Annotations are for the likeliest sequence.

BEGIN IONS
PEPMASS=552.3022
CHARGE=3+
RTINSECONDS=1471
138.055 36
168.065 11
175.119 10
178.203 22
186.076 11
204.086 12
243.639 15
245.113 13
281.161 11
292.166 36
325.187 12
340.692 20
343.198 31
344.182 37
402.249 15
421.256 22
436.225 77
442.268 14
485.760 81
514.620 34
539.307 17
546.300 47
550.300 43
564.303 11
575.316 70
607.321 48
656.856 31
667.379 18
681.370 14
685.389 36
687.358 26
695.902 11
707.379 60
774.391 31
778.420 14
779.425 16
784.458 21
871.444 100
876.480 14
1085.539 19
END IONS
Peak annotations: y1 = 175.119 | y3 = 421.256 | y4 = 550.300 | y5 = 687.358 | y5^2+ = 344.182 | y6 = 774.391 | y7 = 871.444 | y7^2+ = 436.225 | y8^2+ = 485.760 | y9 = 1085.539 | y10^2+ = 607.321 | y11^2+ = 656.856 | y12^2+ = 707.379 | y13^3+ = 514.620 | b3 = 343.198 | b4 = 442.268 | b6 = 685.389 | b7 = 784.458 | b3-H2O = 325.187 | b6-H2O = 667.379 | precursor-H2O^3+ = 546.300
Call: [+42.0106]-AKTVKDVPSHEFVR
Confidence: confident, 99%
Chemical formula: C74H119N21O22
Monoisotopic mass: 1653.8839 Da
Explained intensity: 68%
Bonds covered: 12 of 13
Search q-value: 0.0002
Residues whose order the peaks leave open: F12-V13

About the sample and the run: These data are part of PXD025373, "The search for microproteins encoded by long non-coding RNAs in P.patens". The sample derives from Physcomitrium patens. Recorded for this sample: material: gametophore; extract: endogenous peptides. Data were acquired on peptides that had not been treated with a protease. For these measurements the instrument was Q Exactive HF and fragmentation was done by HCD.